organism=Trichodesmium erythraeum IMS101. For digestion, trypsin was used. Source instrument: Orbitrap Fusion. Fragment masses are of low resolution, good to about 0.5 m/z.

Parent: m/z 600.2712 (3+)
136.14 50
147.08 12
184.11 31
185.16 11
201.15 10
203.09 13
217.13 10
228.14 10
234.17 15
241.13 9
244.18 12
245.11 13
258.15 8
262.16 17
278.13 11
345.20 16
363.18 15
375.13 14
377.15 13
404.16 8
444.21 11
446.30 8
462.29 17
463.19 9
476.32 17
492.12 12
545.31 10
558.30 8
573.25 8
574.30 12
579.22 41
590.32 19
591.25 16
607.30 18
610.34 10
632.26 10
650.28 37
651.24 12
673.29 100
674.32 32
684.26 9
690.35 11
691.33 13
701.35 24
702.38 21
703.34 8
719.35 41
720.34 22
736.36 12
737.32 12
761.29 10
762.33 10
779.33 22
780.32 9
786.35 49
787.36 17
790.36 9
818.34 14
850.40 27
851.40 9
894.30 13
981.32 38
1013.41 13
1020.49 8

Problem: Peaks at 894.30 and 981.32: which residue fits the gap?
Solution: The gap amounts to 87.02; the matching residue is serine (S) at residue mass 87.03.

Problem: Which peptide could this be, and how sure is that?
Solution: KSFVQEVSDEASDDDK
Assignment confidence: almost certain

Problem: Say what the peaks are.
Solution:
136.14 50 n/a
147.08 12 y1
184.11 31 n/a
185.16 11 n/a
201.15 10 n/a
203.09 13 n/a
217.13 10 n/a
228.14 10 n/a
234.17 15 n/a
241.13 9 n/a
244.18 12 n/a
245.11 13 y2-NH3
258.15 8 n/a
262.16 17 y2
278.13 11 n/a
345.20 16 b3-H2O
363.18 15 b3
375.13 14 n/a
377.15 13 y3
404.16 8 n/a
444.21 11 b4-H2O or b8-H2O++
446.30 8 n/a
462.29 17 b4
463.19 9 n/a
476.32 17 n/a
492.12 12 y4
545.31 10 n/a
558.30 8 n/a
573.25 8 b5-NH3
574.30 12 n/a
579.22 41 y5
590.32 19 b5
591.25 16 n/a
607.30 18 n/a
610.34 10 n/a
632.26 10 y6-H2O
650.28 37 y6
651.24 12 y6 M+1
673.29 100 n/a
674.32 32 n/a
684.26 9 n/a
690.35 11 n/a
691.33 13 a6
701.35 24 b6-H2O
702.38 21 n/a
703.34 8 n/a
719.35 41 b6
720.34 22 b6 M+1
736.36 12 n/a
737.32 12 n/a
761.29 10 y7-H2O
762.33 10 n/a
779.33 22 y7
780.32 9 y7 M+1
786.35 49 n/a
787.36 17 n/a
790.36 9 n/a
818.34 14 n/a
850.40 27 n/a
851.40 9 n/a
894.30 13 y8
981.32 38 y9
1013.41 13 n/a
1020.49 8 b9

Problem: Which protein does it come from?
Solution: Protochlorophyllide reductase (Tery_0109, Q11A66), residues 293 to 308.

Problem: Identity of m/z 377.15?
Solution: The ion y3 gives the peak at m/z 377.15; it corresponds to the last 3 residues (DDK), charge 1+.

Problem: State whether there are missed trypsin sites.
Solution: Yes: after K1 (1 in all).